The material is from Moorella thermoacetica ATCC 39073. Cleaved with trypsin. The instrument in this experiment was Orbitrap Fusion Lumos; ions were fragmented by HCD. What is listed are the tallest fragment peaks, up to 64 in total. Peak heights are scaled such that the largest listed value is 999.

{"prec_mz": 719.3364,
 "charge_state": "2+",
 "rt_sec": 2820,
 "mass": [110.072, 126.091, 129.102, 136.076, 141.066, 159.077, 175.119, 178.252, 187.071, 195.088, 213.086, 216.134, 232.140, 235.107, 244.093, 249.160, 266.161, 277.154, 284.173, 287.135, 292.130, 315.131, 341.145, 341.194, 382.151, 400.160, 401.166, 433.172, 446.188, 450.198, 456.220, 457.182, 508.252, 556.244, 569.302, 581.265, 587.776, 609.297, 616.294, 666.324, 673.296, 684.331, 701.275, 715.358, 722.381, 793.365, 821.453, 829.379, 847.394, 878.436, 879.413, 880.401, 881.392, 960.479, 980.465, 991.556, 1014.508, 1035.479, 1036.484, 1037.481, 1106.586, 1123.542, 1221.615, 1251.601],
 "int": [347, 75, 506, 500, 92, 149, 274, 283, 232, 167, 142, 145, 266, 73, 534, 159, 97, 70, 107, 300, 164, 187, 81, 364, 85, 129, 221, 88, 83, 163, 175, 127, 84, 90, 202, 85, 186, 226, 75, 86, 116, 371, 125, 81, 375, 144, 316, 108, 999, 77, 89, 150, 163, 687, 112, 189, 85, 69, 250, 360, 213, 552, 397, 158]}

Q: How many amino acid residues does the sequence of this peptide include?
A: Its length is 13 residues.

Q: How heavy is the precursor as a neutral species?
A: Neutral mass: 1436.658 Da; formula: (m/z − 1.00728) × 2.

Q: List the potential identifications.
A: GEGAYLYDIDGHK (99%)

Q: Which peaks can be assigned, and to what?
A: 284.173 = y2 | 341.194 = y3 | 456.220 = y4 | 569.302 = y5 | 684.331 = y6 | 847.394 = y7 | 960.479 = y8 | 1123.542 = y9 | 1251.601 = y11 | 187.071 = b2 | 244.093 = b3 | 315.131 = b4 | 129.102 = y1-H2O | 266.161 = y2-H2O | 666.324 = y6-H2O | 829.379 = y7-H2O | 159.077 = a2 | 287.135 = a4 | 195.088 = int(GH) | 235.107 = int(AY) | 249.160 = int(YL-CO) | 277.154 = int(YL) | 292.130 = int(GAY) | 401.166 = int(DIDG) | 110.072 = Imm-H | 136.076 = Imm-Y

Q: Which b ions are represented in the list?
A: b2, b3 and b4.

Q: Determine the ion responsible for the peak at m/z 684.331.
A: Ion: y6. m/z: 684.331. Corresponds to the last 6 residues (DIDGHK), charge 1+.

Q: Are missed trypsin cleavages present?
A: It has none.